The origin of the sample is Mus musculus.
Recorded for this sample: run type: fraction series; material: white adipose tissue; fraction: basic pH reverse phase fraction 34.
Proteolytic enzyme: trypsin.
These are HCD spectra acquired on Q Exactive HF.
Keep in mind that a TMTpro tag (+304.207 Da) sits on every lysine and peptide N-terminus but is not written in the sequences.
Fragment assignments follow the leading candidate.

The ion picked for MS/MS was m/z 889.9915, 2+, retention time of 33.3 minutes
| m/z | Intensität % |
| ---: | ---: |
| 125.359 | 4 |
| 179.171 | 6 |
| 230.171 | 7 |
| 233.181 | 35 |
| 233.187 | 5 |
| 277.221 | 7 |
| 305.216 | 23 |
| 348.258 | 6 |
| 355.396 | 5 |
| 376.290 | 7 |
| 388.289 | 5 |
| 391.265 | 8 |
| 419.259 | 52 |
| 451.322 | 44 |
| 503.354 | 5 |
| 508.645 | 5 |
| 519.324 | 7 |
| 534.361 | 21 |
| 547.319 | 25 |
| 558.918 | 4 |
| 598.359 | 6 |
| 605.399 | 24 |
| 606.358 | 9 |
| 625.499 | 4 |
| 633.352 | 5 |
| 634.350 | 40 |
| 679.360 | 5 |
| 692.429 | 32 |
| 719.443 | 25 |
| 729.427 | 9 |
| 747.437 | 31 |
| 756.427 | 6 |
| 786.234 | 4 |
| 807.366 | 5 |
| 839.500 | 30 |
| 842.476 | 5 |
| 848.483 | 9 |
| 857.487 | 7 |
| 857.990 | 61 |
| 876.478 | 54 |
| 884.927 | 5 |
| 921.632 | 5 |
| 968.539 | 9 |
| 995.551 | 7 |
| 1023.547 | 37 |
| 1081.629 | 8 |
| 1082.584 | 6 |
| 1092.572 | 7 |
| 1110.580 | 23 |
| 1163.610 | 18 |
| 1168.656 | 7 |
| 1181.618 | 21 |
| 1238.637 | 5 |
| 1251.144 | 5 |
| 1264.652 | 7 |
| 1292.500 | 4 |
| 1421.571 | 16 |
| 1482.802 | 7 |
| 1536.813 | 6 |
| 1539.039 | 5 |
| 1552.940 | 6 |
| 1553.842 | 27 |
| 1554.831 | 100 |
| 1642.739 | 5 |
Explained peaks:
305.216 tag ion
391.265 a1
419.259 b1
451.322 y1
519.324 a2
534.361 y2-64
547.319 b2
598.359 y2
605.399 y3-64
606.358 a3
634.350 b3
692.429 y4-64
719.443 a4
729.427 b4-18
747.437 b4
756.427 y4
839.500 y5-64
848.483 a5
857.990 parent-64^2
876.478 b5
968.539 y6-64
995.551 a6
1023.547 b6
1081.629 y7-64
1082.584 a7
1092.572 b7-18
1110.580 b7
1163.610 b8-18
1168.656 y8-64
1181.618 b8
1264.652 b9-64
First choice: NQSLEFSAM(+15.99)K
Confidence: secure
Chemical formula: C65[13C]14H129N15[15N]4O24S | Mass error: +8.7 ppm | Share of listed intensity explained: 67% | Bond coverage: 9 of 9 | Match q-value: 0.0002